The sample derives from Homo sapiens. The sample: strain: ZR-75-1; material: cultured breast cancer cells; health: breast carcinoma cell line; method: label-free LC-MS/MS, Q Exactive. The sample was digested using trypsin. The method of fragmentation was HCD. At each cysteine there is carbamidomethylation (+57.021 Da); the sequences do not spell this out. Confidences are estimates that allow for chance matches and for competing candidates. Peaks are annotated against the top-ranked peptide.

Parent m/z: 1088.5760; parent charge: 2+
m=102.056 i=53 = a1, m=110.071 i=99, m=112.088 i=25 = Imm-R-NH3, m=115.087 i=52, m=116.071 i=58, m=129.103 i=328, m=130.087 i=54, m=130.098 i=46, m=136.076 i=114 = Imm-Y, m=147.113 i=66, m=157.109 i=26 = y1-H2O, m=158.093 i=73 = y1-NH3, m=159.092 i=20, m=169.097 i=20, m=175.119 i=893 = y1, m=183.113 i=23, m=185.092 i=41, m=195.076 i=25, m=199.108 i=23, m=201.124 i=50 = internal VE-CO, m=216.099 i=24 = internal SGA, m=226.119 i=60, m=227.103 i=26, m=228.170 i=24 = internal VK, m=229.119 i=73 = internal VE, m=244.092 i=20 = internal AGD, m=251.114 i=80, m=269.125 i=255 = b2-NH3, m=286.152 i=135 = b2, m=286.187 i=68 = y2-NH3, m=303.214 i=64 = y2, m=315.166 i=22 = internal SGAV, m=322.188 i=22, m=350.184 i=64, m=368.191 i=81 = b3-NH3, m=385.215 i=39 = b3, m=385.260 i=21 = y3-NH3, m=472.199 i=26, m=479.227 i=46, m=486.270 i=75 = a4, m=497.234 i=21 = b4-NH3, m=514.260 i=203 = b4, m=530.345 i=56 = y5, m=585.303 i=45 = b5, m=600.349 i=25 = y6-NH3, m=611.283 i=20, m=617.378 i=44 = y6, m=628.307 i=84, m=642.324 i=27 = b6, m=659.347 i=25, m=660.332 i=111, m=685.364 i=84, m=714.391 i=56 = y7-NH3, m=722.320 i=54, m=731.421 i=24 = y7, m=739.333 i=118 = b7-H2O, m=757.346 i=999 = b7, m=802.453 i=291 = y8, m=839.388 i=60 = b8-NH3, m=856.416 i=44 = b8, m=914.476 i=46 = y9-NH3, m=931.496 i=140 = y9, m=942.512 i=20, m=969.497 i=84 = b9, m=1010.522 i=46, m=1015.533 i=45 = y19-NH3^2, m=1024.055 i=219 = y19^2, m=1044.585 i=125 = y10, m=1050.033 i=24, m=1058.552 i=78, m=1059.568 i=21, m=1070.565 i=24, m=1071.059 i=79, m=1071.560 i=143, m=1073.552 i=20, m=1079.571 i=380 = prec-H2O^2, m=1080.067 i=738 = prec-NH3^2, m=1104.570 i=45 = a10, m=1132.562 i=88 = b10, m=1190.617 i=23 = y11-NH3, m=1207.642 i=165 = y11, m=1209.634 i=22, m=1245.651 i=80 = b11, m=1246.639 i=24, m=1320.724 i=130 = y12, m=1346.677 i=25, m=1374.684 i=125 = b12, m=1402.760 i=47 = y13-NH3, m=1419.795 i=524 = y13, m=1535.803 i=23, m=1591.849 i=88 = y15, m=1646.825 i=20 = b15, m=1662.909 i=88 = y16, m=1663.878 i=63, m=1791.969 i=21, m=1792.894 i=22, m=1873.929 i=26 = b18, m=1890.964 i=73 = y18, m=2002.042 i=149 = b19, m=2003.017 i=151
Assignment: ERVEAGDVIYIEANSGAVKR
Match probability: 99%
Mods: none
Formula: C93H154N28O32
Theoretical neutral mass: 2175.1284 Da
Mass error: +4.2 ppm
Backbone bonds with an ion: 17 of 19
Source protein: RuvB-like 1 (RUVBL1, Q9Y265)
Location: 183-202
Protein's organism: Homo sapiens
Stretches of unproven order: G16-V18